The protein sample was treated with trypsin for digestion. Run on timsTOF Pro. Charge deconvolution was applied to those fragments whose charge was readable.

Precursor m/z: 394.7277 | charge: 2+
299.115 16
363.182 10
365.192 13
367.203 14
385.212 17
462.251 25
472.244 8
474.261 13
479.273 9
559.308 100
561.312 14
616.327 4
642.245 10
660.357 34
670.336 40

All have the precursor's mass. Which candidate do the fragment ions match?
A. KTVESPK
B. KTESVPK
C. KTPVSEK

Answer: C (KTPVSEK).

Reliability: 98%
Interpreted peaks: y3 (363.182); y4 (462.251); y5 (559.308); y6 (660.357)